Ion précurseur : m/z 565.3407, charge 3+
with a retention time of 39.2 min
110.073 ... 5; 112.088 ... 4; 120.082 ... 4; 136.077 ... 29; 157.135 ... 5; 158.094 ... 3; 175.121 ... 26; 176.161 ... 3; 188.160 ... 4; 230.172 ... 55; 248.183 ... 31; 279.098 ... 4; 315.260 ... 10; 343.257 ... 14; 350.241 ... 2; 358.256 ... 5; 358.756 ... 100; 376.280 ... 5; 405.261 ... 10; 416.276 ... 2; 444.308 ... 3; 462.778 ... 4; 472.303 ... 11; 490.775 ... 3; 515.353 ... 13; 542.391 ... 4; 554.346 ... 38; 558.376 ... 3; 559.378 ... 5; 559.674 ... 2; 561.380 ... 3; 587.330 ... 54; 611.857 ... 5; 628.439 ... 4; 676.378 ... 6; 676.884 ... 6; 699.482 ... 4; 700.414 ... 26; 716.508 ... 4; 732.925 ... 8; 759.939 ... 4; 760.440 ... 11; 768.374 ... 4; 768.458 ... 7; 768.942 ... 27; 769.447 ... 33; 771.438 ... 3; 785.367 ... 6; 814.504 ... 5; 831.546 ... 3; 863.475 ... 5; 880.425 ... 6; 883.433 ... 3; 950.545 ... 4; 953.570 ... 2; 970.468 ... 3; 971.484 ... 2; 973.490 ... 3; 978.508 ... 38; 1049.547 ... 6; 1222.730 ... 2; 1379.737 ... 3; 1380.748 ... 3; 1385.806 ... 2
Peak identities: 175.121 [y1 +R], 716.508 [y4 +ALK(tmt)], 358.756 [y4^2+], 554.346 [y7^2+ +LYD], 611.857 [y8^2+ +D], 676.378 [y9^2+ +E], 343.257 [b1 +(tmt)-L], 472.303 [b2 +E], 587.330 [b3 +D], 700.414 [b4 +L], 863.475 [b5 +Y], 978.508 [b6 +D], 1049.547 [b7 +A], 158.094 [y1-17], 515.353 [y2-17], 628.439 [y3-17], 699.482 [y4-17], 350.241 [y4-17^2+], 814.504 [y5-17], 315.260 [a1], 444.308 [a2], 279.098 [internal YD], 542.391 [internal ALK(tmt)], 112.088 [imm(R-17)], 136.077 [imm(Y)], 230.172 [intact tag], 676.884 [y9^2+ isotope]
Peptide matches: {"(tmt)-LEDLYDALK(tmt)R": "99%"}
Mass error: +11.0 ppm; Bonds covered: 8 of 9; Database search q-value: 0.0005; Residues the ladder does not order: L8-K9

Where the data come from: The enzyme used for digestion was trypsin. MS2 fragmentation method: HCD.